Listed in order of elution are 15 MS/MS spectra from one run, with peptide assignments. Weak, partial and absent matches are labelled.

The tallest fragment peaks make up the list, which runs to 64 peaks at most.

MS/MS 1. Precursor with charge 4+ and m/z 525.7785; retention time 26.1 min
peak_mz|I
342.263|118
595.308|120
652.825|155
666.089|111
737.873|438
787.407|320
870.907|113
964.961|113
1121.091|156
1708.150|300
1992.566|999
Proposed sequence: IAENVVAVDGEKEKGGDLEK
Chance of being right: 0.60
Alternatives: something unlisted (0.40)
Peak assignments:
- y11^2+, 595.308
- y12^2+, 652.825
- y14^2+, 737.873
- y15^2+, 787.407

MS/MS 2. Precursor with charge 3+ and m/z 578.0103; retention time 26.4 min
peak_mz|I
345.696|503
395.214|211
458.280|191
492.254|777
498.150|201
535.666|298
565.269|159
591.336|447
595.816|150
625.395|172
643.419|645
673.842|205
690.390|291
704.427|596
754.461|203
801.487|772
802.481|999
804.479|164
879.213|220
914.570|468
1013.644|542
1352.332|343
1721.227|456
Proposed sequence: GAPVSAHVVIGTPGTLKK
Chance of being right: 0.90
Modifications: none
Peak assignments:
- y6, 643.419
- y8, 801.487
- y9, 914.570
- y10, 1013.644
- y12^2+, 625.395
- y14^2+, 704.427
- y16^2+, 802.481

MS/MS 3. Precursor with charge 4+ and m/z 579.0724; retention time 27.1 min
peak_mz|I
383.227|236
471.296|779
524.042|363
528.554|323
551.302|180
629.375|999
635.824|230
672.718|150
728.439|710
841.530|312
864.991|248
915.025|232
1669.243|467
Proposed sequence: TTPSVVAM(+15.99)NQKGELLVGTPAKR
Chance of being right: 0.60
Alternatives: something unlisted (0.40)
Peak assignments:
- y4, 471.296
- y6, 629.375
- y7, 728.439
- y8, 841.530
- y16^2+, 864.991
- int. PSVV, 383.227

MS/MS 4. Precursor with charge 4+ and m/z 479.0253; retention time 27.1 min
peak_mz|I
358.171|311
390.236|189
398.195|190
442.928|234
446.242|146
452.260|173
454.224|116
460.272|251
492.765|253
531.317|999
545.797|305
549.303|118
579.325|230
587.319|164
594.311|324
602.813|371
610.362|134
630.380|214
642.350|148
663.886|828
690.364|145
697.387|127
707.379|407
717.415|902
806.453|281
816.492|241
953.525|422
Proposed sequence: NKDTKPGDKLVSVADVVK
Chance of being right: 0.90
Modifications: none
Peak assignments:
- y4, 460.272
- y5, 531.317
- y6, 630.380
- y7, 717.415
- y8, 816.492
- y13^2+, 663.886
- y13^3+, 442.928
- b3, 358.171
- b5, 587.319
- b9^2+, 492.765
- b10^2+, 549.303
- b12^2+, 642.350
- int. PGDKLV, 610.362

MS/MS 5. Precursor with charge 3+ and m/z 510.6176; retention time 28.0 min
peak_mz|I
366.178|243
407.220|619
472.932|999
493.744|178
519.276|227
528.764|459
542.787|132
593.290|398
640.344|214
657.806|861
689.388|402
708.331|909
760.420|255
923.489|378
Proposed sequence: IHDLKYAGLDVASK
Chance of being right: 0.90
Modifications: none
Peak assignments:
- y5, 519.276
- y7, 689.388
- y8, 760.420
- y9, 923.489
- y12^2+, 640.344
- b3, 366.178

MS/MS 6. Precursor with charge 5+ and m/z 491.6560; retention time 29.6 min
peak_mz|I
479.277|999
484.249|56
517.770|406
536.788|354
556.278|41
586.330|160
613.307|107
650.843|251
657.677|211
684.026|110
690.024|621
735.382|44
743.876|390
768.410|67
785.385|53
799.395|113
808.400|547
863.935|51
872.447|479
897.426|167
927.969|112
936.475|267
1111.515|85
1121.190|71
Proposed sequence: TGDLPVQKEGEEVDYRNVLHR
Chance of being right: 0.99
Modifications: none
Peak assignments:
- y7^2+, 479.277
- y8^2+, 536.788
- y9^2+, 586.330
- y10^2+, 650.843
- y12^2+, 743.876
- y13^2+, 808.400
- y14^2+, 872.447
- y15^2+, 936.475
- y16^3+, 657.677
- y17^3+, 690.024
- b5, 484.249
- y13-H2O^2+, 799.395
- y14-NH3^2+, 863.935
- y15-NH3^2+, 927.969

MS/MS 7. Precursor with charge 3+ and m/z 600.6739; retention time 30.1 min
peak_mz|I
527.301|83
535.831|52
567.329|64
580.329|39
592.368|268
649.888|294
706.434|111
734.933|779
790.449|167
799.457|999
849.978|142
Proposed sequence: TTEGIDLAKDRLALQR
Chance of being right: 0.90
Modifications: none
Peak assignments:
- y9^2+, 535.831
- y10^2+, 592.368
- y11^2+, 649.888
- y12^2+, 706.434
- y13^2+, 734.933
- y14^2+, 799.457
- y15^2+, 849.978
- y14-H2O^2+, 790.449

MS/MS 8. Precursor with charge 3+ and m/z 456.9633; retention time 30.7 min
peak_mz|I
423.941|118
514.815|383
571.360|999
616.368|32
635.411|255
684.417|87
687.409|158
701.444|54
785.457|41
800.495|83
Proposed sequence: VKIDLVTGIVRR
Chance of being right: 0.90
Modifications: none
Peak assignments:
- y6, 701.444
- y9^2+, 514.815
- y10^2+, 571.360
- y11^2+, 635.411
- y11^3+, 423.941
- y6-NH3, 684.417

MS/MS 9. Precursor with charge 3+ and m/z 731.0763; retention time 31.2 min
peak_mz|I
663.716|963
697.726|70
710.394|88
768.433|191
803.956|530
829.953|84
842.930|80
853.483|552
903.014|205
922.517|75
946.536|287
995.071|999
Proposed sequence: TTPSVVAYTKSGDRLVGQIAK
Chance of being right: 0.90
Modifications: none
Peak assignments:
- y14^2+, 768.433
- y15^2+, 803.956
- y16^2+, 853.483
- y17^2+, 903.014
- y18^2+, 946.536
- y19^2+, 995.071
- b16-NH3^2+, 829.953

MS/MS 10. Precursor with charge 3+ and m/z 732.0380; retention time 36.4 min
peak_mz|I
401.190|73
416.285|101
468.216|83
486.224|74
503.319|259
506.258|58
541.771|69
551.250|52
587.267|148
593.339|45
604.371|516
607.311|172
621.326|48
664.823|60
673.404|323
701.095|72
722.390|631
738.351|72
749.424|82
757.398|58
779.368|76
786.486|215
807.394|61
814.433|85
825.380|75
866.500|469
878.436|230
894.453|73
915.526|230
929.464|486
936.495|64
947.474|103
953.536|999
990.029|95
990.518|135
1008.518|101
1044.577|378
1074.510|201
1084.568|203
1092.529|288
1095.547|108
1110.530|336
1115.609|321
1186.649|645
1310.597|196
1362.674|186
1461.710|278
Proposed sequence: ESSSITKVDYMSVYTSGLVK
Chance of being right: 0.90
Modifications: none
Peak assignments:
- y4, 416.285
- y5, 503.319
- y6, 604.371
- y8, 866.500
- y9, 953.536
- y10, 1084.568
- y12, 1362.674
- y13, 1461.710
- b9, 947.474
- b10, 1110.530
- y7-H2O, 749.424
- y9-NH3, 936.495
- b5-H2O, 486.224
- b6-H2O, 587.267
- b8-H2O, 814.433
- b9-H2O, 929.464
- b10-H2O, 1092.529
- b12-H2O, 1310.597
- int. KVDY, 506.258
Probably mixed in: QFAAEEISAQVLR (2+, m/z 731.39): y6 673.404, y7 786.486, y8 915.526, y9 1044.577, y10 1115.609, y11 1186.649

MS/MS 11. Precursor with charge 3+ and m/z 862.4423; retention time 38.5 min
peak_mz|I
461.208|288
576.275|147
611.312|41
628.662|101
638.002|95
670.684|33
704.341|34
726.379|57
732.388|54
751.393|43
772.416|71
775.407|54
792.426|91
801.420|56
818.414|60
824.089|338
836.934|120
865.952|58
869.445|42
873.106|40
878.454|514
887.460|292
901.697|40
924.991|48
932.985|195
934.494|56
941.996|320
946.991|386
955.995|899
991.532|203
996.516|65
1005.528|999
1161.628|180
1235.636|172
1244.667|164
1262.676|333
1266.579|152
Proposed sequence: SVLDRLNYSLTHTTATHVPSFEP
Chance of being right: 0.90
Modifications: none | Source protein: Phytyl ester synthase 1, chloroplastic (PES1, Q9ZVN2) | Protein's organism: Arabidopsis thaliana
Peak assignments:
- y5, 576.275
- b10, 1161.628
- b11, 1262.676
- b14^2+, 801.420
- b15^2+, 836.934
- b16^2+, 887.460
- b17^2+, 955.995
- b18^2+, 1005.528
- b22^2+, 1235.636
- y4-H2O, 461.208
- b11-H2O, 1244.667
- b14-H2O^2+, 792.426
- b16-H2O^2+, 878.454
- b17-H2O^2+, 946.991
- b18-H2O^2+, 996.516

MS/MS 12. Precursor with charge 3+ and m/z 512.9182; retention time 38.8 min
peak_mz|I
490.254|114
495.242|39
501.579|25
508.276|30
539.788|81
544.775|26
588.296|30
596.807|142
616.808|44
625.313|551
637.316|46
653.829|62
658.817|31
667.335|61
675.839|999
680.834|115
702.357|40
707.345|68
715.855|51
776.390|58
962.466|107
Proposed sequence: DATGNVWREFWR
Chance of being right: 0.99
Modifications: none
Peak assignments:
- y3, 508.276
- y4, 637.316
- y6^2+, 490.254
- y7^2+, 539.788
- y8^2+, 596.807
- y9^2+, 625.313
- y10^2+, 675.839
- y5-NH3, 776.390
- y6-NH3, 962.466
- y8-NH3^2+, 588.296
- y9-NH3^2+, 616.808
- y10-NH3^2+, 667.335
- y11-H2O^2+, 702.357

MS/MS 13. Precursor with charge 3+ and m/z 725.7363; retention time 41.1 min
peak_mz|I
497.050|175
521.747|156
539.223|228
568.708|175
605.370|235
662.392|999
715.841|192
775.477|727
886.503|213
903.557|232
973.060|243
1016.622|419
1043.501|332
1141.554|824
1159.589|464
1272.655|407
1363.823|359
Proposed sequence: ETASWLRESVLQLGPTFIK
Chance of being right: 0.90
Modifications: none
Peak assignments:
- y5, 605.370
- y6, 662.392
- y7, 775.477
- y9, 1016.622
- y17^2+, 973.060
- b10, 1159.589
- y8-NH3, 886.503

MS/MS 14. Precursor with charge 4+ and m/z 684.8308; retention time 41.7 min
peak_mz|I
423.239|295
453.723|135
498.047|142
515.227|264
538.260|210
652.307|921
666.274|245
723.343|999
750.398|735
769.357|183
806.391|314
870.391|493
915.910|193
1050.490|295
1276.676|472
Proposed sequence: QILIDAVVHAVNEDYGEM(+15.99)ANDFTR
Chance of being right: 0.60
Alternatives: something unlisted (0.40)
Peak assignments:
- y3, 423.239
- y4, 538.260
- y5, 652.307
- y6, 723.343
- y7, 870.391
- b14-H2O^2+, 750.398

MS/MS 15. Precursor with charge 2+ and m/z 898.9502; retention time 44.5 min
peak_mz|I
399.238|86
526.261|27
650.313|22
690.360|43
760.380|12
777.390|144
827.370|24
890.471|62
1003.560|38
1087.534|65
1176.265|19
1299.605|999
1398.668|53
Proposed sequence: ADVLVPDIFWDYTSR
Chance of being right: 0.90
Modifications: none
Peak assignments:
- y4, 526.261
- y6, 827.370
- y8, 1087.534
- y10, 1299.605
- y10^2+, 650.313
- y11, 1398.668

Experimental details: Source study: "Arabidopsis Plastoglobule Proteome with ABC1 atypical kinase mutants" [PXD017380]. Derived from Arabidopsis thaliana. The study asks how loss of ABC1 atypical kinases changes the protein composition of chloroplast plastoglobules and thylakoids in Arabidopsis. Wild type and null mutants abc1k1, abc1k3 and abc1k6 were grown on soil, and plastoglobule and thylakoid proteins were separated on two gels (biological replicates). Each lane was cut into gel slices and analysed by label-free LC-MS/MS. The sample: strain: Col-0; time: 2.5 weeks growth; medium: soil, 16 hour photoperiod. Peptides were generated by digestion with trypsin. Which instrument? Q Exactive.